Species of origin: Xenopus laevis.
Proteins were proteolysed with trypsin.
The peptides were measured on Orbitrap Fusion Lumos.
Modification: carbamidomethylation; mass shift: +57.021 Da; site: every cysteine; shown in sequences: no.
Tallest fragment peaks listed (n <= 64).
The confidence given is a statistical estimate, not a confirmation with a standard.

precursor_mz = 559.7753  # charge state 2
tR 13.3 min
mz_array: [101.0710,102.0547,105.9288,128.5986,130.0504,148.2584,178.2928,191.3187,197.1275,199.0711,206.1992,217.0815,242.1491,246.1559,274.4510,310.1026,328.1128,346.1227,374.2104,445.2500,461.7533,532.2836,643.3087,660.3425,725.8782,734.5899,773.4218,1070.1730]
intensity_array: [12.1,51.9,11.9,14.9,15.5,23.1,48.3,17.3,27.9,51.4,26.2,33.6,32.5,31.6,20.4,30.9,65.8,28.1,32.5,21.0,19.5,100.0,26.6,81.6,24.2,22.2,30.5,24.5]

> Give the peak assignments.
246.1559 -> y2 | 374.2104 -> y3 | 445.2500 -> y4 | 532.2836 -> y5 | 660.3425 -> y6 | 773.4218 -> y7 | 217.0815 -> b2 | 346.1227 -> b3 | 643.3087 -> y6-NH3 | 199.0711 -> b2-H2O | 328.1128 -> b3-H2O | 102.0547 -> a1 | 242.1491 -> int(LQ) | 101.0710 -> immonium Q

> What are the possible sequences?
#1 ESELQSAQAR	99%

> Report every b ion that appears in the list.
b2 and b3.

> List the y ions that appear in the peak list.
y2, y3, y4, y5, y6 and y7.

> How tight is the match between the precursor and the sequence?
A theoretical m/z of 559.7755 puts the error at -0.3 ppm.